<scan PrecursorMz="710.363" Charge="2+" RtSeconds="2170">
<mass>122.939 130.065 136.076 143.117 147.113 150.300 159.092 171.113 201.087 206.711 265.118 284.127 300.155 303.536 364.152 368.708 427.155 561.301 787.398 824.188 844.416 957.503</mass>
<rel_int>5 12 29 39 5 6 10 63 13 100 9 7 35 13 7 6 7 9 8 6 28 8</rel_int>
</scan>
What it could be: {"VAEYLGPEWVEK": "99%"}
PTMs: none; Elemental formula: C67H98N14O20; Theoretical neutral mass: 1418.7082 Da; Bonds covered: 7 of 11; Species: Pyrococcus furiosus; Order not fixed by the main ion series: V1-A2, P7-E8, W9-E11
Identified fragments:
| m/z | ion |
|---|---|
| 171.113 | b2 |
| 143.117 | a2 |
| 300.155 | b3 |
| 136.076 | imm Y |
| 844.416 | y7 |
| 201.087 | internal AE |
| 159.092 | imm W |
| 561.301 | y4 |
| 787.398 | y6 |
| 957.503 | y8 |
| 364.152 | internal AEY |
| 147.113 | y1 |

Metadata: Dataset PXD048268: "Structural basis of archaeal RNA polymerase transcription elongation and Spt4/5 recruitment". Species: Pyrococcus furiosus. Sample details: strain: HisOnly; material: His-tag affinity eluate from cell lysate; genotype: plasmid expressing 6xHis-tag only; treatment: pulldown bait: His-tag only (control); time: 12 hours growth; medium: half-strength SME with yeast extract, peptone, pyruvate; setting: 95 °C, anaerobic. Proteolysis: trypsin. These spectra were measured on Q Exactive HF.